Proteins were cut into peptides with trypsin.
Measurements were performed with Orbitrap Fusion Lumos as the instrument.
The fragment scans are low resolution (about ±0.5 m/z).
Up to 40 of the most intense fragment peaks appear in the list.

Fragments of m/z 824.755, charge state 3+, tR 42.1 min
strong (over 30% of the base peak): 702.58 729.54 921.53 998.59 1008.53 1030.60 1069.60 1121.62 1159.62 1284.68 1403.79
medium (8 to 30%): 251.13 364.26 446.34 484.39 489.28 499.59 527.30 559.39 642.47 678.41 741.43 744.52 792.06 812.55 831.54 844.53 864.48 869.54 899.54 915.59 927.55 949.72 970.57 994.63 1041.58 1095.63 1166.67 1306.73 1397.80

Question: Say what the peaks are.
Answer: 446.34 (y4), 559.39 (y5 +I), 729.54 (y7 +GL), 844.53 (y8 +D), 915.59 (y9 +A), 1030.60 (y10 +D), 1159.62 (y11 +E), 1306.73 (y12 +F), 1403.79 (y13 +P), 702.58 (y13++), 527.30 (b4), 642.47 (b5 +D), 741.43 (b6 +V), 927.55 (b7 +W), 998.59 (b8 +A), 1069.60 (b9 +A), 1166.67 (b10 +P), 899.54 (a7), 970.57 (a8), 1041.58 (a9)

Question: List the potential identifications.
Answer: IRQEDVWAAPFEDADGLIASLR (0.99)

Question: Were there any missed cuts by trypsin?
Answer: 1 altogether: after R2.